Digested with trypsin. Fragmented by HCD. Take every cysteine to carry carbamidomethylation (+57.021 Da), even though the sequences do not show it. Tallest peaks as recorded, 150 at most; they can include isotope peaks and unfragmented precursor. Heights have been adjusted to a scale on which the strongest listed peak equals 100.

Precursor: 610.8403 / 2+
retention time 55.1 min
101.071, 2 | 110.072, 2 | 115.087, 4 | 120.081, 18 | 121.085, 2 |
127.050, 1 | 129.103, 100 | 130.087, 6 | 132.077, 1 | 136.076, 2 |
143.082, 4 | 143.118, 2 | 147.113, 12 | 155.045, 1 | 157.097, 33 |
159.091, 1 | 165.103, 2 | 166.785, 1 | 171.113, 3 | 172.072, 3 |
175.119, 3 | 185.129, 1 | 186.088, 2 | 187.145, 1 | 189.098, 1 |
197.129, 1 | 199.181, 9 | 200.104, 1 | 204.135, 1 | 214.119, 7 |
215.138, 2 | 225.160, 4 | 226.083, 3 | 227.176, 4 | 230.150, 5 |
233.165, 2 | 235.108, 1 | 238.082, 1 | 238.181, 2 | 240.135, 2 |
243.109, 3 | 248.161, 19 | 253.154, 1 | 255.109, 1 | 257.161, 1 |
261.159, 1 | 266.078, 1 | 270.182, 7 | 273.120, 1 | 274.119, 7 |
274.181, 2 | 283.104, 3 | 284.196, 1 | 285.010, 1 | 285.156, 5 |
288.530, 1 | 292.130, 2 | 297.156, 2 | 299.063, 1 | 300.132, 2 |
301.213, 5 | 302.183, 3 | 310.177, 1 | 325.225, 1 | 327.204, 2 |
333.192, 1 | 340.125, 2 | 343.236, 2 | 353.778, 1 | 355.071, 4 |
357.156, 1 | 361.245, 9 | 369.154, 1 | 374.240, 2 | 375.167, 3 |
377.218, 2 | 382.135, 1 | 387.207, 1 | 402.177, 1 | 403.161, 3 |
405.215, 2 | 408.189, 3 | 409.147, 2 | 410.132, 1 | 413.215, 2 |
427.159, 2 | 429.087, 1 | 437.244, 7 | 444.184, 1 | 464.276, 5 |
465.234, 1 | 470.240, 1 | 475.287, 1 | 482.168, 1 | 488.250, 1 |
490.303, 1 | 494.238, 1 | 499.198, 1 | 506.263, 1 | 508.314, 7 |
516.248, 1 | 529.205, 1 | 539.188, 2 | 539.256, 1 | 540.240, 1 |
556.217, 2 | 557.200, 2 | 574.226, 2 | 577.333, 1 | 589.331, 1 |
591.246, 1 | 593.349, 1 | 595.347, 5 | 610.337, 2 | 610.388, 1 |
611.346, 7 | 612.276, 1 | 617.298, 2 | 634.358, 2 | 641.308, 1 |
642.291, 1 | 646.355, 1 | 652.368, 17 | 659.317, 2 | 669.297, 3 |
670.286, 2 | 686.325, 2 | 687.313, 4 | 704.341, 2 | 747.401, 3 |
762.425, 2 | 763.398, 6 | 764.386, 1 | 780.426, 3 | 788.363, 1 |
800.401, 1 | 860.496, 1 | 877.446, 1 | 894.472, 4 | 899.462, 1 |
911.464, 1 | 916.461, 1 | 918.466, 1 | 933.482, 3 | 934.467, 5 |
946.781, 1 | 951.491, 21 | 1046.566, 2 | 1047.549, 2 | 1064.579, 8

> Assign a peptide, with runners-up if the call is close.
{"(carb)-ILGNQGSFLTK": "99%"}

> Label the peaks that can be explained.
y1	147.113
y2	248.161
y3	361.245
y4	508.314
y5	595.347
y6	652.368
y7	780.426
y8	894.472
y9	951.491
y10	1064.579
b1	157.097
b2	270.182
b3	327.204
y1-17	130.087
y2-18	230.150
y3-18	343.236
y4-18	490.303
y5-18	577.333
y6-18	634.358
y7-17	763.398
y8-17	877.446
y9-18	933.482
y9-17	934.467
y10-18	1046.566
y10-17	1047.549
a1	129.103
int LG-28	143.118
int LG	171.113
int GN	172.072
int QG	186.088
int LT-28	187.145
int LT-18	197.129
int LT	215.138
int FL-28	233.165
int SF	235.108
int NQ	243.109
int QGS-18	255.109
int FL	261.159
int QGS	273.120
int GSF-18	274.119
int LGN	285.156
int GSF	292.130
int GNQ	300.132
int GSFL	405.215
int LGNQ	413.215
immonium Q	101.071
immonium F	120.081
immonium F+i	121.085

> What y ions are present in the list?
y1, y2, y3, y4, y5, y6, y7, y8, y9 and y10.

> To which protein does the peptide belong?
T-cell surface glycoprotein CD4 (CD4, P01730), residues 61 to 71.

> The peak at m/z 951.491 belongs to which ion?
The ion y9 accounts for m/z 951.491: the last 9 residues (GNQGSFLTK), charge 1+.

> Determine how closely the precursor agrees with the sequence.
From the calculated m/z, 610.8353, an error of +8.2 ppm follows.